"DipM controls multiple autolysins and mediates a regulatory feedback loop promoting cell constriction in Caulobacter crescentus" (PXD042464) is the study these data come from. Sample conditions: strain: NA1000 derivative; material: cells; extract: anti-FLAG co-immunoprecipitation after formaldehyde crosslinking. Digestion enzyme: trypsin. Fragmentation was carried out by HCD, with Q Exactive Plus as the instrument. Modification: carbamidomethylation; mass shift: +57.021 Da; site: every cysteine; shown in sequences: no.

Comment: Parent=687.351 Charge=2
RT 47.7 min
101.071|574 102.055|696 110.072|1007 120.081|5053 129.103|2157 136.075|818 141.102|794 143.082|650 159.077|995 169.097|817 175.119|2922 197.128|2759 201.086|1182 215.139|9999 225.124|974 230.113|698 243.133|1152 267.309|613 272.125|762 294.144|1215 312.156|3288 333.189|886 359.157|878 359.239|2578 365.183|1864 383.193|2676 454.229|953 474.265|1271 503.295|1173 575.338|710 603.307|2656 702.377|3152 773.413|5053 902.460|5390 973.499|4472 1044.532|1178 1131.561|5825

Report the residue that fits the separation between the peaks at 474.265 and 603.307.
The residue matching the gap of 129.042 is glutamate (E), residue mass 129.043.

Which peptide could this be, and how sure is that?
EISAAEAVEDAIR, 0.99

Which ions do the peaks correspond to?
a(2) (215.139) | y(11) (1131.561) | y(8) (902.460) | y(7) (773.413) | y(9) (973.499) | b(3)-H2O (312.156) | y(6) (702.377) | y(1) (175.119) | b(4)-H2O (383.193) | y(5) (603.307) | y(3) (359.239) | y(4) (474.265) | int. AE (201.086) | y(10) (1044.532) | b(2) (243.133) | int. SA (159.077) | b(2)-H2O (225.124) | b(5)-H2O (454.229) | int. SAAE (359.157) | int. AAE (272.125) | int. SAA (230.113) | a(1) (102.055) | int. AA (143.082)

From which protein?
Amidase family protein (CCNA_01384, A0A0H3C7T1), residues 49 to 61.

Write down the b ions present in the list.
b2.